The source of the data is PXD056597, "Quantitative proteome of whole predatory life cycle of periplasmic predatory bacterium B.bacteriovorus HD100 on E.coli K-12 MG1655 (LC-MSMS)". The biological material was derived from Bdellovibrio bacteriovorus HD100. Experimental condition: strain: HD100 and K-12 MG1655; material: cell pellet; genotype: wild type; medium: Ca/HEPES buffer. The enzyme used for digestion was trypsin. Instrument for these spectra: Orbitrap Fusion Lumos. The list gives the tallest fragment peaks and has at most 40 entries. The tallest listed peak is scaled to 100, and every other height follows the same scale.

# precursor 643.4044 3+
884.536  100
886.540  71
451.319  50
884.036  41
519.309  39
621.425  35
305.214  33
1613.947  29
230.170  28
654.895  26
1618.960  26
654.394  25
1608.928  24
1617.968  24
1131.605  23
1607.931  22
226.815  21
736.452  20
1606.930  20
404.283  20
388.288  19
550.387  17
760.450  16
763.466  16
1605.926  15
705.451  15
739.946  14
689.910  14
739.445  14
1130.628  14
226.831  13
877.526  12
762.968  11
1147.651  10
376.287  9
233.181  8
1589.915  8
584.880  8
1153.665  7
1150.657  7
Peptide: [+304.2071]-VDQLK[+304.2071]DAVK[+304.2071]
Posterior probability: 99%
PTMs: a TMTpro tag on the N-terminus, a TMTpro tag on K5 and a TMTpro tag on K9
Calculated mass: 1927.1924 Da
Bond coverage: 7 of 8
Protein's organism: Bdellovibrio bacteriovorus
Observed mass: 1927.191 Da
Order not fixed by the main ion series: Q3-L4
Fragment assignments: 451.32 -> y1; 519.31 -> b2; 621.43 -> y3; 305.21 -> intact tag; 654.90 -> b6^2 13C; 654.39 -> b6^2; 736.45 -> y4; 404.28 -> b1; 550.39 -> y2; 760.45 -> b4; 763.47 -> y8^2 13C; 705.45 -> y7^2; 739.95 -> b8^2 13C; 689.91 -> b7^2; 739.45 -> b8^2; 762.97 -> y8^2; 376.29 -> a1; 584.88 -> y5^2